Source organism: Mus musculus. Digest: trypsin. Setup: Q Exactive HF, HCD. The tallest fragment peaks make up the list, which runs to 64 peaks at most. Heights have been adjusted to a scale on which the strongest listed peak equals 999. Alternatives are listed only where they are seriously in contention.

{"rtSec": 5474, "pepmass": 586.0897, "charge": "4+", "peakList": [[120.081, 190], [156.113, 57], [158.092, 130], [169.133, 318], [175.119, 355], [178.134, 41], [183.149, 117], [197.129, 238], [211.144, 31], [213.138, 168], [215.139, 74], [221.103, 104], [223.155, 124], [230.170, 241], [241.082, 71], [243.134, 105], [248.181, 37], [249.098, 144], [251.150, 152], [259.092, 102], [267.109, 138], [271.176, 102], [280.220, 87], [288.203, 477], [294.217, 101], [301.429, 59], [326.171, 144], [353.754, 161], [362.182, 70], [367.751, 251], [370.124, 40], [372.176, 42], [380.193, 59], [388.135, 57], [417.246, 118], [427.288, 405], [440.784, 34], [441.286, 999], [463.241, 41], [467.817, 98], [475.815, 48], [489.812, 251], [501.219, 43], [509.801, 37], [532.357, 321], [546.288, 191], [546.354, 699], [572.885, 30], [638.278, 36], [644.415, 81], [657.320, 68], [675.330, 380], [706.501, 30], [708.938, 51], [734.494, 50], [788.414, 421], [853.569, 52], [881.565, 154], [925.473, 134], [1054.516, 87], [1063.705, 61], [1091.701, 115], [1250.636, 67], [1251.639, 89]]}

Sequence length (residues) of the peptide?
Its length is 15 residues.

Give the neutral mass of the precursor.
2340.330 Da, calculated as (m/z − 1.00728) × 4.

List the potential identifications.
[+229.1629]-K[+229.1629]FFPIPVEHLEEEIR - confident

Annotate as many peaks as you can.
120.081 immonium F; 158.092 y1-NH3; 169.133 int. PV-CO; 175.119 y1; 183.149 int. PI-CO; 197.129 int. PV; 211.144 int. PI; 215.139 int. LE-CO; 223.155 int. HL-CO; 230.170 intact tag; 241.082 int. EE-H2O; 243.134 int. LE; 249.098 int. EH-H2O; 251.150 int. HL; 259.092 int. EE; 267.109 int. EH; 271.176 y2-NH3; 288.203 y2; 294.217 b1++; 326.171 int. PVE; 362.182 int. EHL-H2O; 367.751 b2++; 370.124 int. EEE-H2O; 372.176 int. LEE; 380.193 int. EHL; 388.135 int. EEE; 417.246 y3; 441.286 b3++; 463.241 y7++; 489.812 b4++; 501.219 int. LEEE; 546.288 y4; 546.354 b5++; 644.415 b7++; 657.320 y5-H2O; 675.330 y5; 706.501 a2; 708.938 b8++; 734.494 b2; 788.414 y6; 853.569 a3; 881.565 b3; 925.473 y7; 1054.516 y8; 1063.705 a5; 1091.701 b5; 1250.636 y10; 1251.639 y10 13C

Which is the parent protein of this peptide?
Receptor-type tyrosine-protein phosphatase epsilon (Ptpre, P49446), residues 110 to 124.

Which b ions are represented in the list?
b1, b2, b3, b4, b5, b7 and b8.

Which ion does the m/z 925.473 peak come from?
m/z 925.473 is identified as y7, representing the last 7 residues (HLEEEIR), charge 1+.

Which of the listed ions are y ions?
y1, y2, y3, y4, y5, y6, y7, y8 and y10.